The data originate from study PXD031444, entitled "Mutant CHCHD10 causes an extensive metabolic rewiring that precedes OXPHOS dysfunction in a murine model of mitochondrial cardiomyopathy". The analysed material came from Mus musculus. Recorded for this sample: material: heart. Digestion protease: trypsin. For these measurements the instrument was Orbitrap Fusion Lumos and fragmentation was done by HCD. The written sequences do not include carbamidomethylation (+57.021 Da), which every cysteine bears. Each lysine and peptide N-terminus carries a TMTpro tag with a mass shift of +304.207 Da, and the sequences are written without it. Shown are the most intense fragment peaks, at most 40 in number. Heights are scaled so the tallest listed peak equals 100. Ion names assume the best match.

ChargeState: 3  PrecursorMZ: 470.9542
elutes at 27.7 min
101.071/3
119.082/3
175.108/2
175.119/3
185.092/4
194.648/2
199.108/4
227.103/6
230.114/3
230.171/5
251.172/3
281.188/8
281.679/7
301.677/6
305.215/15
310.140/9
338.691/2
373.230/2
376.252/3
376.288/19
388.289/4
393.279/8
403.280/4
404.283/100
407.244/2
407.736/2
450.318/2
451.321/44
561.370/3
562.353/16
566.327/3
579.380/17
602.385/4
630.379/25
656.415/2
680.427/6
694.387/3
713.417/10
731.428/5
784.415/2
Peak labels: immonium Q 101.071; int PE-CO 199.108; int PE 227.103; int TQ 230.114; y2-NH3++ 281.679; intact tag 305.215; a1+ 376.288; b1+ 404.283; y1+ 451.321; y2-H2O+ 561.370; y2-NH3+ 562.353; y2+ 579.380; a3+ 602.385; b3+ 630.379; y3+ 680.427; b4-H2O+ 713.417; b4+ 731.428
Match: VPETTQK
Confidence: near certain
Alternatives: none in contention
Mods: only the fixed ones | Chemical formula: C50[13C]14H109N11[15N]4O19 | Monoisotopic mass: 1409.8375 Da | Error: +2.3 ppm | Backbone bonds with an ion: 5 of 6 | Protein: GTP:AMP phosphotransferase AK3, mitochondrial (Ak3, Q9WTP7) | Residues: 216-222 | Taxon: Mus musculus | Observed mass: 1409.841 Da